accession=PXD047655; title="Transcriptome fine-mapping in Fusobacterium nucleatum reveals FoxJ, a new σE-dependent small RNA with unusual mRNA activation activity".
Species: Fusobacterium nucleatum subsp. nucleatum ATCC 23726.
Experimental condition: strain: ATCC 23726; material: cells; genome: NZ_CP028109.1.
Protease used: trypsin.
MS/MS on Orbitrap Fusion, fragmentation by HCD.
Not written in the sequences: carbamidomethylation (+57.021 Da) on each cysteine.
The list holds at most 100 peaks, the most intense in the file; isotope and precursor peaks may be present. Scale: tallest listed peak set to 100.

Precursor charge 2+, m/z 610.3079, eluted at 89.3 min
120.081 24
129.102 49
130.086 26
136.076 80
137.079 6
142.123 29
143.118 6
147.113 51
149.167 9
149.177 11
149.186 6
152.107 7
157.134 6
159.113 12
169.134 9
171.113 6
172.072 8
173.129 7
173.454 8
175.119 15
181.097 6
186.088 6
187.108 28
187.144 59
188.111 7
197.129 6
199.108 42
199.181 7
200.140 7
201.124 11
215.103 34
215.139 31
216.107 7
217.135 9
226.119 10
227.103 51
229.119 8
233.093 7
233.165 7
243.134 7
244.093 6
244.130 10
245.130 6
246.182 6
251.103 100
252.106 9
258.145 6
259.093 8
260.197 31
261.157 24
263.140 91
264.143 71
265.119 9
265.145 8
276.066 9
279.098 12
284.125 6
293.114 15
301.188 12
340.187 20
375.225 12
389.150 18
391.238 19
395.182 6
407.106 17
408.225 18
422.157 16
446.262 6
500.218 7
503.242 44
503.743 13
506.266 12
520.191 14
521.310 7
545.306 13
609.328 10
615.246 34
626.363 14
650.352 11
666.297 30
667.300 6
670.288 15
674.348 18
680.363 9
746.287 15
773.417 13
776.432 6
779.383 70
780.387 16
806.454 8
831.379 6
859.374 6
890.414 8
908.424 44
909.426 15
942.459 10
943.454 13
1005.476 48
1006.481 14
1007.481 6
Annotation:
779.383: y6
187.144: a2
147.113: y1
129.102: y1-18
1005.476: y8
908.424: y7
503.242: y8^2
615.246: internal-PELCN(deam)
260.197: y2
215.139: b2
666.297: y5
130.086: y1-17
340.187: internal-PEL
391.238: y3
389.150: internal-LCN(deam)
407.106: internal-CN(deam)M
780.387: y6 13C
746.287: internal-PELCN(deam)M
909.426: y7 13C
520.191: internal-LCN(deam)M
1006.481: y8 13C
503.743: y8^2 13C
506.266: y4
890.414: y7-18
500.218: internal-PELC
197.129: b2-18
667.300: y5 13C
1007.481: y8 13C2
Candidate: ITPELCN(deam)MLK (prob. 0.99)
Chemical formula: C52H90N12O17S2; Calculated monoisotopic mass: 1218.5988 Da; Precursor mass error: +2.0 ppm; Share of listed intensity explained: 39%; Bonds covered: 8 of 9; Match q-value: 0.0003; Protein match: L-lysine 2,3-aminomutase (kamA, Q8RHX4); Protein positions: 213-222